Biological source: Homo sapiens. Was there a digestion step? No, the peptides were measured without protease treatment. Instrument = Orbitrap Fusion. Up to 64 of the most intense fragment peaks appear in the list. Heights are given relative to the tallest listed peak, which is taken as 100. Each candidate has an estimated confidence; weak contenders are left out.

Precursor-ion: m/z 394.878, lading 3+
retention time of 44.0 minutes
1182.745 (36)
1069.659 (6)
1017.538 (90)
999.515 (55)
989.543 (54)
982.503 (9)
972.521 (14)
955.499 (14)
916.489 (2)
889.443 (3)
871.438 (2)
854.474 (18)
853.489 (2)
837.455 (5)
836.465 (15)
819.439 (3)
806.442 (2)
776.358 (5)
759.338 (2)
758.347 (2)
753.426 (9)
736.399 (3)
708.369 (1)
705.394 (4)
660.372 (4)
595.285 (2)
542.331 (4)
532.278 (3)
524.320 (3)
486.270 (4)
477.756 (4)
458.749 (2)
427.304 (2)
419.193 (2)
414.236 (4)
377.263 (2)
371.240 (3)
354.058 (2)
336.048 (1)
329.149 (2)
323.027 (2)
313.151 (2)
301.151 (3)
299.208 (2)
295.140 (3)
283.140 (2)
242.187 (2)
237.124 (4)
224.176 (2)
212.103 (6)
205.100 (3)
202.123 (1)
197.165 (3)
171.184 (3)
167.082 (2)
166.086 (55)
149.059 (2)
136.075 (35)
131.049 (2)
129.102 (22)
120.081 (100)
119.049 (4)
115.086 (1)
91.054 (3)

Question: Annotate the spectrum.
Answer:
mz,ion
166.09,y1 +F
329.15,y2 +Y
242.19,b2 +KL
299.21,b3 +G
427.30,b4 +K
542.33,b5 +D
753.43,b7 +PN
854.47,b8 +T
1017.54,b9 +Y
224.18,b2-H2O
524.32,b5-H2O
736.40,b7-NH3
836.47,b8-H2O
837.46,b8-NH3
989.54,a9
212.10,internal PN
295.14,internal PNT-H2O
301.15,internal GKD
313.15,internal PNT
414.24,internal LGKD
120.08,immonium F
136.08,immonium Y

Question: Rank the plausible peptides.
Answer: KLGKDPNTYF
ID confidence: 0.99

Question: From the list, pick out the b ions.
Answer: b2, b3, b4, b5, b7, b8 and b9.

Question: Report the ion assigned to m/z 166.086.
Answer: m/z 166.086, ion y1, the last residue (F), charge 1+.